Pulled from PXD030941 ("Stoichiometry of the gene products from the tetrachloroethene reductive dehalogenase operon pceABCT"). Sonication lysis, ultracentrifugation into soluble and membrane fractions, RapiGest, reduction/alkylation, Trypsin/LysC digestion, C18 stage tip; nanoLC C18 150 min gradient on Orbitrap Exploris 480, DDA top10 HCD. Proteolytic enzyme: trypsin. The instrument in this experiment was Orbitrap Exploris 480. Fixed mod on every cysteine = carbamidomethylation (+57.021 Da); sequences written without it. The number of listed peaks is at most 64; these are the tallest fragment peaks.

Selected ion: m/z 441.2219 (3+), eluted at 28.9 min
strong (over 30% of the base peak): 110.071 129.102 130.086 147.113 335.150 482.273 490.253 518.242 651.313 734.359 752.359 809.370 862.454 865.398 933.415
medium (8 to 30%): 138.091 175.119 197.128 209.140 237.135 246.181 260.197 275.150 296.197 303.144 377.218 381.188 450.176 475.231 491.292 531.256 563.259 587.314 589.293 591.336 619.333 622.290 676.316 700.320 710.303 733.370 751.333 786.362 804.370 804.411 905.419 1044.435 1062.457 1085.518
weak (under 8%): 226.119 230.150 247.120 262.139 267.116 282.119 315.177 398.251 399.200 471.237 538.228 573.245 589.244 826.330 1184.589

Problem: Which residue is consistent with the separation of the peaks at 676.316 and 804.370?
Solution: They sit 128.054 apart, and that matches glutamine (Q) (residue mass 128.059).

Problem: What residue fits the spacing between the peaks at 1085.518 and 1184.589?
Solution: The gap comes to 99.071. The residue that fits is valine (V), residue mass 99.068.

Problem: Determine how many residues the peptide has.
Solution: 12 residues.

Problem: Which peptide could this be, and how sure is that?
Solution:
1) HVSGHASQEELK, confident, 99%

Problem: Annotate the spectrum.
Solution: H immonium at 110.071 | y1-H2O+ at 129.102 | b5+ at 518.242 | a5+ at 490.253 | b9+ at 933.415 | y1+ at 147.113 | y1-NH3+ at 130.086 | b10+ at 1062.457 | y7+ at 804.411 | a2+ at 209.140 | b2+ at 237.135 | y6+ at 733.370 | b4+ at 381.188 | y2+ at 260.197 | y10+ at 1085.518 | b8+ at 804.370 | b8-H2O+ at 786.362 | b7+ at 676.316 | a9+ at 905.419 | y11+ at 1184.589 | y8++ at 471.237 | int(SGH) at 282.119

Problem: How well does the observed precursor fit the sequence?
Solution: That is an error of +1.2 ppm, since the calculated m/z is 441.2214.